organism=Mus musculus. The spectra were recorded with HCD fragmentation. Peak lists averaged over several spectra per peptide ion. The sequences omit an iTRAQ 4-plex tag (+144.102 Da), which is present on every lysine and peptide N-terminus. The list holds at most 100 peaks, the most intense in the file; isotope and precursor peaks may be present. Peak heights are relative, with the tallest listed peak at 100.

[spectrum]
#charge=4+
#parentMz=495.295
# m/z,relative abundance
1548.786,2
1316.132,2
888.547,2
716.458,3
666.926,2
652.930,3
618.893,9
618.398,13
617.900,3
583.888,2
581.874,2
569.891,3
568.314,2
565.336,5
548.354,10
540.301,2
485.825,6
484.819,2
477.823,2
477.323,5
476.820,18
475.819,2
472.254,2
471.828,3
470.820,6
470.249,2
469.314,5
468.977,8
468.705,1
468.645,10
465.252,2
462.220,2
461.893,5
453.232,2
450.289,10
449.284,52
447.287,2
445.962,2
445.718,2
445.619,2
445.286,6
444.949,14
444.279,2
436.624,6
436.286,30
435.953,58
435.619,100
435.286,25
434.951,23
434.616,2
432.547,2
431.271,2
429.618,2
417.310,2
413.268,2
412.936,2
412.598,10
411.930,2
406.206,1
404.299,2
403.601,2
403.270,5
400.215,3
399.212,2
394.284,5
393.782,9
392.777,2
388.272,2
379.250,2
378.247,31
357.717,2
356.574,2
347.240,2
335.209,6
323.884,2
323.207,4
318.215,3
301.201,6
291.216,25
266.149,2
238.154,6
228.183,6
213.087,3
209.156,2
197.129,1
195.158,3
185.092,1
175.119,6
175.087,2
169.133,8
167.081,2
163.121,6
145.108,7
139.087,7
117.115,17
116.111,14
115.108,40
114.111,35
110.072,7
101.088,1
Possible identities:
#1 KPKPSPVS(+79.97)PVASK (confidence 90%)
#2 KPKPS(+79.97)PVSPVASK (confidence 5%)
Same sequence; the site is what is uncertain.
Mods: phosphorylation on S8
Calculated mass: 1977.1511 Da
Protein's organism: Mus musculus
Residues whose order the peaks leave open: P2-K3, P4-S5
What each peak is for the first candidate:
* 291.22 = y(1) +K
* 378.25 = y(2) +S
* 449.28 = y(3) +A
* 548.35 = y(4) +V
* 323.21 = y(5)^2 +P
* 417.31 = b(1) +K
* 209.16 = b(1)^2
* 393.78 = b(3)^2 +PK
* 485.83 = b(5)^2 +PS
* 356.57 = b(6)^3 +P
* 583.89 = b(7)^2 +V
* 431.27 = y(3)-H2O
* 357.72 = y(6)-H3PO4^2
* 476.82 = b(5)-H2O^2
* 618.40 = b(8)-H3PO4^2
* 666.93 = b(9)-H3PO4^2
* 716.46 = b(10)-H3PO4^2
* 145.11 = cleaved tag
* 114.11 = reporter ion
* 115.11 = reporter ion
* 116.11 = reporter ion
* 117.12 = reporter ion
* 379.25 = y(2) iso1
* 394.28 = b(3)^2 iso1
* 450.29 = y(3) iso1
* 477.32 = b(5)-H2O^2 iso1
* 477.82 = b(5)-H2O^2 iso2
* 618.89 = b(8)-H3PO4^2 iso1